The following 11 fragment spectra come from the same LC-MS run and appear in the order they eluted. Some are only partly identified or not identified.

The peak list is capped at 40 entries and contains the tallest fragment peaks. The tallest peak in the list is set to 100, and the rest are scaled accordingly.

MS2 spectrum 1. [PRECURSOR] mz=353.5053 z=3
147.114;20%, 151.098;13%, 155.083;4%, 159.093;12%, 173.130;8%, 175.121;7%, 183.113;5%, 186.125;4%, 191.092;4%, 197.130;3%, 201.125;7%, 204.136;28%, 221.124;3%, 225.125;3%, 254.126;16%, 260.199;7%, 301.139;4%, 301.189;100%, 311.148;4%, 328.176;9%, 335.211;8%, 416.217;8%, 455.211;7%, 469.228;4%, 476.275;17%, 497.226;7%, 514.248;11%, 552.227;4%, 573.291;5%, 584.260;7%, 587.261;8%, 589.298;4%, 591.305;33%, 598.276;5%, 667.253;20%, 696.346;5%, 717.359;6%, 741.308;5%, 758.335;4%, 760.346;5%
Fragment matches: 147.114 -> y1, 151.098 -> y3 2+, 155.083 -> int PG, 159.093 -> imm. W, 186.125 -> y2-H2O, 204.136 -> y2, 301.189 -> y3, 311.148 -> b2-NH3, 328.176 -> b2, 416.217 -> y4, 497.226 -> b3-NH3, 587.261 -> int RWED, 741.308 -> b5-NH3
Assignment: [Carbamidomethyl]-NRWEDPGK
ID confidence: 75%
Alternatives: none close

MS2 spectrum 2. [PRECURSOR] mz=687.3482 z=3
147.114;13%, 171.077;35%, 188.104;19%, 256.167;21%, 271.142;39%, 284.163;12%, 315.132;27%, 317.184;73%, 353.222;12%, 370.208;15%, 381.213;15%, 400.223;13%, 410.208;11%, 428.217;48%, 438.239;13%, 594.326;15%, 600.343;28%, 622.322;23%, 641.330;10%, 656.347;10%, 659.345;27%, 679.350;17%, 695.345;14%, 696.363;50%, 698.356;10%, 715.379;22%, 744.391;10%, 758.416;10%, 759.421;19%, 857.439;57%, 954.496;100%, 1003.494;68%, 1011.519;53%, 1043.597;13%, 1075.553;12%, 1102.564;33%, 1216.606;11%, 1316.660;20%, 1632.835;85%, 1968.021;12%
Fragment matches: 147.114 -> y1, 171.077 -> int P[Oxidation]G, 284.163 -> int P[Oxidation]GI, 315.132 -> b4, 317.184 -> y3, 381.213 -> int P[Oxidation]GPI, 400.223 -> a5, 410.208 -> b5-H2O, 428.217 -> b5, 438.239 -> int P[Oxidation]GPIG, 600.343 -> y6, 696.363 -> y15 2+, 744.391 -> y8, 857.439 -> y9, 954.496 -> y10, 1011.519 -> y11, 1316.660 -> b15, 1632.835 -> y18
Assignment: GSP[Oxidation]GIP[Oxidation]GAP[Oxidation]GPIGPP[Oxidation]GSP[Oxidation]GLP[Oxidation]GK
ID confidence: 35%
Alternatives: none close

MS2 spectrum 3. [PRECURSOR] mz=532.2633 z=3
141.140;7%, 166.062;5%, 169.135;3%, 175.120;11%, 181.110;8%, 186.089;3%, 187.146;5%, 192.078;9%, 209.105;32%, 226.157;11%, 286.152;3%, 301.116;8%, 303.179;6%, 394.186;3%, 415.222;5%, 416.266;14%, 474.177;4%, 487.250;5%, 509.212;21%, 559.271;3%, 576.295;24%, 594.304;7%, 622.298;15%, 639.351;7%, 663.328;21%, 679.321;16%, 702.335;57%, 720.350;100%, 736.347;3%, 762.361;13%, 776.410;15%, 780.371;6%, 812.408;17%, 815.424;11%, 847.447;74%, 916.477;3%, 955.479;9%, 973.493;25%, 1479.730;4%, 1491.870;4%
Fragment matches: none made
Assignment: unidentified

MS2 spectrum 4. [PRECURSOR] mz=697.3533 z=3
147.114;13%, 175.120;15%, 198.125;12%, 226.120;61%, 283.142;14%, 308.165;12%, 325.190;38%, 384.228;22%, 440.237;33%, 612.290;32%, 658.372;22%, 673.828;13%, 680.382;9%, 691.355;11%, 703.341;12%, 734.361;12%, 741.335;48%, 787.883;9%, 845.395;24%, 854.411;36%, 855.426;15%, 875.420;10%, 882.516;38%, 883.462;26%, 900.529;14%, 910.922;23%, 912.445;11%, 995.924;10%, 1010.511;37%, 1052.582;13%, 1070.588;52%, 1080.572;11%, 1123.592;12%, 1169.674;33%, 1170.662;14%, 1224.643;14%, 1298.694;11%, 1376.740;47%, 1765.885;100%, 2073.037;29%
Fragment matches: 175.120 -> y1, 198.125 -> a2, 226.120 -> b2, 283.142 -> int PGQ, 308.165 -> b3-NH3, 325.190 -> b3, 440.237 -> y4, 612.290 -> y6, 691.355 -> prec-H2O 3+, 741.335 -> y7, 854.411 -> y8, 1010.511 -> y9, 1123.592 -> y10, 1224.643 -> y11, 1765.885 -> y16
Assignment: QPVPGQQMTLK[Formyl]IEGDHGAR
ID confidence: 90%
Alternatives: none close
PTMs: formylation on K11
Molecular formula: C88H144N28O29S
Cleavages seen: 10 of 18
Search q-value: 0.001

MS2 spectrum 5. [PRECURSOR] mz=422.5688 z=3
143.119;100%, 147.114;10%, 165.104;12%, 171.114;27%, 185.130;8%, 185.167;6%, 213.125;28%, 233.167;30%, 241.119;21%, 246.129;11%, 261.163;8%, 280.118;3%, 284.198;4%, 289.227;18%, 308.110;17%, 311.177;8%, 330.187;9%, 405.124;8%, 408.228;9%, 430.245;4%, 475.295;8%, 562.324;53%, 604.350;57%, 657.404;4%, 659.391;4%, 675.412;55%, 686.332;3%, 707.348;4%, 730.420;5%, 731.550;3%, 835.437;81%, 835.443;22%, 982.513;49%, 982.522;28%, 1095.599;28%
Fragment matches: 143.119 -> a2, 147.114 -> y1, 171.114 -> b2, 233.167 -> int IF-CO, 261.163 -> int IF, 284.198 -> b3, 289.227 -> y2, 308.110 -> int FC[Carbamidomethyl], 475.295 -> y4, 562.324 -> y5, 657.404 -> y6-H2O, 675.412 -> y6, 835.437 -> y7, 982.513 -> y8, 1095.599 -> y9
Assignment: AVIFC[Carbamidomethyl]LSADK[Methyl]K
ID confidence: 85%
Alternatives: AVIFC[Carbamidomethyl]LSADKK[Methyl] (5%)
PTMs: carbamidomethylation on C5 and methylation on K10
Molecular formula: C57H96N14O16S
Cleavages seen: 8 of 10
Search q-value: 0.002

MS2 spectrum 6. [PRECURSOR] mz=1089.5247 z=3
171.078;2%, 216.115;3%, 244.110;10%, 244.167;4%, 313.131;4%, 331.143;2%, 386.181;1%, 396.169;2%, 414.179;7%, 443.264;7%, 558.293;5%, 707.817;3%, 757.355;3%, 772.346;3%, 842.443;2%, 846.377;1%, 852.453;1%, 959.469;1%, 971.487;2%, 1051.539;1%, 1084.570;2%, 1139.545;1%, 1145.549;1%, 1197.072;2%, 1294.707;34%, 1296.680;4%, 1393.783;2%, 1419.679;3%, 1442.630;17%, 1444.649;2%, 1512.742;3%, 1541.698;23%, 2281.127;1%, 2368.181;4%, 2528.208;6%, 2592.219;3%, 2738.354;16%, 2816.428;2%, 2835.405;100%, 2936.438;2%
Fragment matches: 216.115 -> a2, 244.110 -> b2, 244.167 -> y2, 313.131 -> b3-H2O, 331.143 -> b3, 414.179 -> b4-H2O, 443.264 -> y4, 558.293 -> y5, 842.443 -> y8, 971.487 -> y9, 1084.570 -> y10, 1139.545 -> b20-H2O 2+, 1294.707 -> y12, 1393.783 -> y13, 2281.127 -> y20, 2368.181 -> y21, 2528.208 -> y22, 2592.219 -> b23-H2O, 2738.354 -> y24, 2835.405 -> y25, 2936.438 -> y26
Assignment: GWSTPPIC[Carbamidomethyl]SFTK[Formyl]GEC[Carbamidomethyl]HVPILEANVDAQPK
ID confidence: 90%
Alternatives: none close
PTMs: carbamidomethylation on C8, formylation on K12 and carbamidomethylation on C15
Molecular formula: C144H220N38O45S2
Cleavages seen: 15 of 28

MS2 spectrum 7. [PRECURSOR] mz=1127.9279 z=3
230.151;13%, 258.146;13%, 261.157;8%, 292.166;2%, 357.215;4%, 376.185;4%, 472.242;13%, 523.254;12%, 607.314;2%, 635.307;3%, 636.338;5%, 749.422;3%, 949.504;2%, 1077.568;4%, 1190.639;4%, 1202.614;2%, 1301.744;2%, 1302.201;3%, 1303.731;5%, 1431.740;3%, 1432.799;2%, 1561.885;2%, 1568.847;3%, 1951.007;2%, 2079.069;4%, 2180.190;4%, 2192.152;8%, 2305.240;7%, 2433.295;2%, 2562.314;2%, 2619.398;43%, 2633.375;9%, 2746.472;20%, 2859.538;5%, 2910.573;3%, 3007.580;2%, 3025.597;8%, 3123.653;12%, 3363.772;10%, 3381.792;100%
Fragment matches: 230.151 -> a2, 258.146 -> b2, 261.157 -> y2, 292.166 -> int YK, 357.215 -> b3, 376.185 -> y3, 472.242 -> b4, 523.254 -> y4, 607.314 -> a5, 635.307 -> b5, 636.338 -> y5, 749.422 -> y6, 949.504 -> y8, 1077.568 -> y9, 1190.639 -> y10, 1202.614 -> b10, 1303.731 -> y11, 1568.847 -> y13, 1951.007 -> b16, 2079.069 -> b17, 2180.190 -> y18, 2192.152 -> b18, 2305.240 -> b19, 2433.295 -> b20, 2562.314 -> b21, 2619.398 -> y22, 2633.375 -> b22, 2746.472 -> b23, 2859.538 -> b24, 2910.573 -> y24, 3007.580 -> y25-H2O, 3025.597 -> y25, 3381.792 -> prec
Assignment: [Carbamidomethyl]-SIVDYKPNLDLLEQQHQLIQEALIFDNK
ID confidence: 75%
Alternatives: none close

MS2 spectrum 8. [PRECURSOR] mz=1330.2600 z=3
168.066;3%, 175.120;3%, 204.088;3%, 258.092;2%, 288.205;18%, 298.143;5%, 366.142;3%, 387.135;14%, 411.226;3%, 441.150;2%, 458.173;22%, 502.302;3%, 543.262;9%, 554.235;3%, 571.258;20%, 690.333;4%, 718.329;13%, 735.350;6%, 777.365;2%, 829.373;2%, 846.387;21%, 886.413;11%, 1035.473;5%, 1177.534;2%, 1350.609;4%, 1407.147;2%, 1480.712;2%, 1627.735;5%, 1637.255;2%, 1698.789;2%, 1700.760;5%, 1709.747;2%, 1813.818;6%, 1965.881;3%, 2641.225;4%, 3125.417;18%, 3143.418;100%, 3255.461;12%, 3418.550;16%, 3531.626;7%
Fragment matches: 175.120 -> y1, 258.092 -> b2, 288.205 -> y2, 298.143 -> int PEA, 387.135 -> b3, 411.226 -> int PEAL, 458.173 -> b4, 502.302 -> y4, 543.262 -> a5, 571.258 -> b5, 690.333 -> a6, 718.329 -> b6, 777.365 -> y6, 846.387 -> b7, 1035.473 -> y8-NH3, 1177.534 -> b10, 1627.735 -> y28-NH3 2+, 1698.789 -> y14, 1700.760 -> y29-H2O 2+, 3125.417 -> y27-H2O, 3143.418 -> y27, 3418.550 -> y29, 3531.626 -> y30
Assignment: C[Carbamidomethyl]PEALFQPSFLGMESC[Carbamidomethyl]GIHETTFN[Ammonia-loss]SIM[Oxidation]KC[Carbamidomethyl]DVDIR
ID confidence: 25%
Alternatives: C[Carbamidomethyl]PEALFQPSFLGM[Oxidation]ESC[Carbamidomethyl]GIHETTFN[Ammonia-loss]SIMKC[Carbamidomethyl]DVDIR (10%)

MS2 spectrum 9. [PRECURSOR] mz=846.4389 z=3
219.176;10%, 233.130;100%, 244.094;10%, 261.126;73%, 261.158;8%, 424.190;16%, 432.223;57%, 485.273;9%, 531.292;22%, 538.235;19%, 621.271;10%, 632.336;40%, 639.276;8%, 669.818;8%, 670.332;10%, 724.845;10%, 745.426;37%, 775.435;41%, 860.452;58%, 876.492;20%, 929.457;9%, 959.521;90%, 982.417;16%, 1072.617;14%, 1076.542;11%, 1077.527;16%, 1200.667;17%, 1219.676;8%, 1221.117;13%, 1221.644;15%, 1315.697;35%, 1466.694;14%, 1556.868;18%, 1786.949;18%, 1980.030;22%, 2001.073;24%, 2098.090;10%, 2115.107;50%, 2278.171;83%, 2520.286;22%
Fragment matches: 775.435 -> y6, 860.452 -> y14-H2O 2+, 876.492 -> y7, 929.457 -> b8, 1072.617 -> y9-H2O, 1076.542 -> b9, 1219.676 -> y10, 1980.030 -> y16
Assignment: TDVNKIEEFLEETLTPEK[Methyl]YPK
ID confidence: 30%
Alternatives: TDVNKIEEFLEETLTPE[Methyl]KYPK (5%)

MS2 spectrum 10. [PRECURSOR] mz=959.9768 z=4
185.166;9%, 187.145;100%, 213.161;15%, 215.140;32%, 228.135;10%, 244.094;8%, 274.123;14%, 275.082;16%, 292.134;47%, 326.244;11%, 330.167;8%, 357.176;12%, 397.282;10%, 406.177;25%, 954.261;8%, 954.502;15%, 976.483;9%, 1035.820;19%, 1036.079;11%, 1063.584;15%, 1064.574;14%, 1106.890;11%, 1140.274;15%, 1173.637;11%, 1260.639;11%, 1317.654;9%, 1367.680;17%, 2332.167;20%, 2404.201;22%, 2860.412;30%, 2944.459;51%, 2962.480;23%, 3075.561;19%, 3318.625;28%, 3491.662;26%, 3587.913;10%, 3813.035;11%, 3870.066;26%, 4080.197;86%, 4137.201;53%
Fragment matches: 187.145 -> a2, 215.140 -> b2, 228.135 -> int LN, 244.094 -> int EN, 274.123 -> y2-H2O, 275.082 -> int NC[Carbamidomethyl], 292.134 -> y2, 330.167 -> b3, 357.176 -> int LDQ, 406.177 -> y3, 976.483 -> y8, 1106.890 -> b29 3+, 2404.201 -> b21, 2944.459 -> b26-H2O, 2962.480 -> b26, 3075.561 -> b27, 3318.625 -> b29
Assignment: TIDDLEEK[Acetyl]LAQAKEENVGLHQTLDQTLNELNC[Carbamidomethyl]I
ID confidence: 25%
Alternatives: TIDDLEEKLAQAK[Acetyl]EENVGLHQTLDQTLNELNC[Carbamidomethyl]I (10%)

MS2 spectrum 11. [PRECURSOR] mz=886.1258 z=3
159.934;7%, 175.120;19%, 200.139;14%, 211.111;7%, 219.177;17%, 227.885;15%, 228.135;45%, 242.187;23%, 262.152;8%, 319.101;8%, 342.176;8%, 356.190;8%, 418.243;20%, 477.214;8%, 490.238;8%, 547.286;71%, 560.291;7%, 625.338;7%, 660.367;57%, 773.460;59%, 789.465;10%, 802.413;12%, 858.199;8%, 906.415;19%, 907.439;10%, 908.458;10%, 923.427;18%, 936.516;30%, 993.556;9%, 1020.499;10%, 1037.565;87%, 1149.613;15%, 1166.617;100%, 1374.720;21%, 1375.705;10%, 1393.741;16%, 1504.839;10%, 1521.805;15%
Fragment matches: 175.120 -> y1, 200.139 -> a2, 211.111 -> b2-NH3, 228.135 -> b2, 262.152 -> y2, 418.243 -> y3, 490.238 -> b4, 547.286 -> y4, 660.367 -> y5, 773.460 -> y6, 802.413 -> y14-NH3 2+, 906.415 -> b8-NH3, 923.427 -> b8, 936.516 -> y7, 1037.565 -> y8, 1166.617 -> y9, 1375.705 -> y11-H2O, 1393.741 -> y11, 1521.805 -> y13
Assignment: INFDVNGYIVGANIETYLLEK[Formyl]SR
ID confidence: 90%
Alternatives: none close
PTMs: formylation on K21
Molecular formula: C120H186N30O38
Cleavages seen: 14 of 22
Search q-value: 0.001

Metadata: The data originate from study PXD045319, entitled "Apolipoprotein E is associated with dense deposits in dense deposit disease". The sample was taken from Homo sapiens. Sample details: material: laser-microdissected glomeruli (FFPE kidney biopsy); clinical group: C3 glomerulonephritis. Proteins were subjected to digestion with trypsin.